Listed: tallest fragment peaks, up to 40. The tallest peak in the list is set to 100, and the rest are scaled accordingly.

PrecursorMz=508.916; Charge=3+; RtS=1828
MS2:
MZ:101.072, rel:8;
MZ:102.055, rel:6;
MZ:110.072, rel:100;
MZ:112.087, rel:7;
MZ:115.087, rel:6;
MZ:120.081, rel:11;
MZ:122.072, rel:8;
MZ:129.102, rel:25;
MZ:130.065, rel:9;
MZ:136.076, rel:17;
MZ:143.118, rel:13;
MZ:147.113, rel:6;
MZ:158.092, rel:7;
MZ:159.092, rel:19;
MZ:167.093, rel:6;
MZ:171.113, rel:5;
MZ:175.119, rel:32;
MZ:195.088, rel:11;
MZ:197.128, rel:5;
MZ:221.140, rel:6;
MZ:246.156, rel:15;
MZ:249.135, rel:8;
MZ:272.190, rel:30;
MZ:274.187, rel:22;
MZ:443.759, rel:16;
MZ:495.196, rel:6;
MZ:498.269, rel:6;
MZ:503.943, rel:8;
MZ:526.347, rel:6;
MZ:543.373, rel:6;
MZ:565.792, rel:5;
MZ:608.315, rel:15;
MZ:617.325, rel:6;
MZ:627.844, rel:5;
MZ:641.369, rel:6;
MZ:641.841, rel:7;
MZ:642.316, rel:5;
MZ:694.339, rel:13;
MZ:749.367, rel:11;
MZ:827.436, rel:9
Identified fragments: 110.072 is imm(H), 175.119 is y1, 272.190 is y4++, 274.187 is y2, 159.092 is imm(W), 608.315 is y10++, 694.339 is y12++, 195.088 is b2, 827.436 is y7-NH3, 112.087 is imm(R-NH3), 158.092 is y1-NH3, 641.369 is y5-NH3, 543.373 is y4, 167.093 is a2, 495.196 is b5, 102.055 is imm(E), 526.347 is y4-NH3
Proposed sequence: HGDANWGEDLRVR, 99%
PTMs: none; Explained intensity: 59%; Bonds covered: 7 of 12; Protein's organism: Homo sapiens; Precursor neutral mass: 1523.726 Da; Residues whose order the peaks leave open: A4-N5, W6-D9, L10-R11

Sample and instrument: The sample originates from Homo sapiens. Experimental condition: material: peripheral blood mononuclear cells; treatment: inflammatory stimulation; extract: nuclear proteins; method: Q Exactive LC-MS/MS. Note that fragmentation was by HCD.